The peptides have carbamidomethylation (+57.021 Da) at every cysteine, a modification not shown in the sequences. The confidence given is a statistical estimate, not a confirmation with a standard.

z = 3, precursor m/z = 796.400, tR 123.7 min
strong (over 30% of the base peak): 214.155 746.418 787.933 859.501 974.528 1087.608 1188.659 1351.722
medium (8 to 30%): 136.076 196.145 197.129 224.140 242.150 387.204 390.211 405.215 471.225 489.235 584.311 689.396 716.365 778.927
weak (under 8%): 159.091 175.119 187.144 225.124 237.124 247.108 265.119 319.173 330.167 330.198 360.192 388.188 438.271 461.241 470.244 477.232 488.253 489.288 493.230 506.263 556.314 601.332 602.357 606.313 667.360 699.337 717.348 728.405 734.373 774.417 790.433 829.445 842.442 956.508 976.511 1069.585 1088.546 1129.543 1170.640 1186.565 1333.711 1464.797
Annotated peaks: no ion series assigned
Peptide: none found
Part of the spectrum fits: QLYTLDLGSLVAGSR/2 at m/z 796.94, with 175.119 y1, 242.150 b2, 319.173 y3, 390.211 y4, 405.215 b3, 506.263 b4, 689.396 y7, 734.373 b6, 746.418 y8, 859.501 y9, 974.528 y10, 1087.608 y11, 1188.659 y12, 1351.722 y13, 1464.797 y14

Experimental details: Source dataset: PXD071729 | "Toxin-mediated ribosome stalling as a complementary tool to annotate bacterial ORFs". The specimen is from Mycobacterium tuberculosis H37Rv. Proteins were cut into peptides with trypsin. Tandem mass spectra were obtained on Orbitrap Eclipse.